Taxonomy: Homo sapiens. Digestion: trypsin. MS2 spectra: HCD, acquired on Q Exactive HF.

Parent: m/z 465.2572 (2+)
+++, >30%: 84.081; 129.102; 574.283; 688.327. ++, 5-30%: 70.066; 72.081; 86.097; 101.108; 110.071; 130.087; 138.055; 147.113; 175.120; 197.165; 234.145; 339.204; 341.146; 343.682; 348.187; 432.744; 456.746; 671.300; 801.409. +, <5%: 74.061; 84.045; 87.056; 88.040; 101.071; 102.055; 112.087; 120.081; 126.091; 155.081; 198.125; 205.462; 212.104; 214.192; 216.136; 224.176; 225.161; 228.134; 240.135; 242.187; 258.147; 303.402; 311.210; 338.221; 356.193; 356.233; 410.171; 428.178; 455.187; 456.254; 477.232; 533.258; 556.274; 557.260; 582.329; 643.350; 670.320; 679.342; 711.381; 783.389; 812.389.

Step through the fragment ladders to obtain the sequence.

For the precursor at m/z 465.2572 in charge state 2+, the neutral mass is 928.500 Da.

y ions: C-terminus first, starting mass water plus a proton (19.018):
y1 147.113: +128.095 = K
y2 234.145: +87.032 = S
y3 348.187: +114.042 = N
y4 477.232: +129.045 = E
y5 574.283: +97.051 = P
y6 688.327: +114.044 = N
y7 801.409: +113.082 = L/I
Delta (MH+ - last y): 128.10 = K

b-ion series, N-terminus onward, starting at 1.007 (a proton):
b2 242.187: +241.180 = possibly K + L/I
b3 356.233: +114.046 = N
b5 582.329: +226.096 = possibly E + P
Last b ion to whole peptide (MH+, less water): 329.17 = an unassigned stretch

The matched peptide reads KINPENSK and has a calculated mass of 928.498 Da. The ladders do not distinguish L from I.

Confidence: confident, 99%
Interpreted peaks:
| m/z | ion |
|---|---|
| 147.113 | y1 +K |
| 234.145 | y2 +S |
| 348.187 | y3 +N |
| 477.232 | y4 +E |
| 574.283 | y5 +P |
| 688.327 | y6 +N |
| 801.409 | y7 +I |
| 242.187 | b2 +KI |
| 356.233 | b3 +N |
| 582.329 | b5 +PE |
| 129.102 | y1-H2O |
| 130.087 | y1-NH3 |
| 216.136 | y2-H2O |
| 556.274 | y5-H2O |
| 557.260 | y5-NH3 |
| 670.320 | y6-H2O |
| 671.300 | y6-NH3 |
| 224.176 | b2-H2O |
| 225.161 | b2-NH3 |
| 338.221 | b3-H2O |
| 339.204 | b3-NH3 |
| 679.342 | b6-NH3 |
| 101.108 | a1 |
| 214.192 | a2 |
| 456.254 | precursor-H2O(2+) |
| 456.746 | precursor-NH3(2+) |
| 212.104 | internal NP |
| 228.134 | internal IN |
| 341.146 | internal NPE |
| 428.178 | internal PENS |
| 455.187 | internal NPEN |
| 70.066 | imm P |
| 84.045 | imm E-H2O |
| 84.081 | imm K-NH3 |
| 86.097 | imm L/I |
| 87.056 | imm N |
| 102.055 | imm E |